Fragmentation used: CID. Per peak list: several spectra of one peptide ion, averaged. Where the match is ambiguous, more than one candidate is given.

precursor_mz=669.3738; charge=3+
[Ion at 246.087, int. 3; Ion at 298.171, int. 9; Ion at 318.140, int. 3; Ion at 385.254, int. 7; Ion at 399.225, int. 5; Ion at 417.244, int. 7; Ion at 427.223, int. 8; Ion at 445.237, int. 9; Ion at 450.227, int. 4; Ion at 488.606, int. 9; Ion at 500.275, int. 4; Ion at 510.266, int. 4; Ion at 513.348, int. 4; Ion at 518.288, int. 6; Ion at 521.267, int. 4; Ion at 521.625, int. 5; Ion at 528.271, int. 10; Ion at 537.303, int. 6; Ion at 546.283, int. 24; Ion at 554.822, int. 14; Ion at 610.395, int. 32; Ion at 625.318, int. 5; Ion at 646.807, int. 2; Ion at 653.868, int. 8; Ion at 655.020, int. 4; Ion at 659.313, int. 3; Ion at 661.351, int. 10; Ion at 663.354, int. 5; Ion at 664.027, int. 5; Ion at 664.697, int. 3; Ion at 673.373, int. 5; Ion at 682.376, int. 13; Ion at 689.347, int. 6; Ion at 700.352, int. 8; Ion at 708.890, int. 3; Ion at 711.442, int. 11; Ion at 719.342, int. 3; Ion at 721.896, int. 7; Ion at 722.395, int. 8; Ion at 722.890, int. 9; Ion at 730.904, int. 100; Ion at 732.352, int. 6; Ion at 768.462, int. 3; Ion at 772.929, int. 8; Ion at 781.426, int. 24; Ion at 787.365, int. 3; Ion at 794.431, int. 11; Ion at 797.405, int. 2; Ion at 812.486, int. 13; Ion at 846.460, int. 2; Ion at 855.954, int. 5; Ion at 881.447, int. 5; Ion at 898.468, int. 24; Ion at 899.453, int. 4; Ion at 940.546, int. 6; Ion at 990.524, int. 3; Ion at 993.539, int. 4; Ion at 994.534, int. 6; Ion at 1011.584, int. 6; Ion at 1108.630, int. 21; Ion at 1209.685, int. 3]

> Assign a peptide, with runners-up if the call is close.
1. PLSFTPGPTPAQTTPKPIR [0.99]

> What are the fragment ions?
730.904 -> y14²⁺; 610.395 -> y5; 546.283 -> b5; 781.426 -> y15²⁺; 898.468 -> b9; 1108.630 -> y10; 554.822 -> y10²⁺; 682.376 -> y13²⁺; 812.486 -> y7; 711.442 -> y6; 528.271 -> b5-H2O; 445.237 -> b4; 722.890 -> y14-NH3²⁺ M+1; 298.171 -> b3; 653.868 -> y12²⁺; 722.395 -> y14-NH3²⁺; 772.929 -> y15-NH3²⁺; 427.223 -> b4-H2O; 700.352 -> b7; 417.244 -> a4; 385.254 -> y3; 721.896 -> y14-H2O²⁺; 940.546 -> y8; 994.534 -> y9-NH3; 518.288 -> a5; 1011.584 -> y9; 663.354 -> p-H2O³⁺; 673.373 -> y13-H2O²⁺; 625.318 -> b6-H2O; 450.227 -> internal-PGPTP; 521.267 -> internal-PGPTPA; 513.348 -> y4; 1209.685 -> y11; 846.460 -> y16-NH3²⁺; 797.405 -> b8

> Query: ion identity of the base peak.
The m/z 730.904 peak is y14²⁺, meaning the last 14 residues (PGPTPAQTTPKPIR), charge 2+.

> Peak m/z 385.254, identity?
m/z: 385.254 | Ion: y3 | Description: the last 3 residues (PIR), charge 1+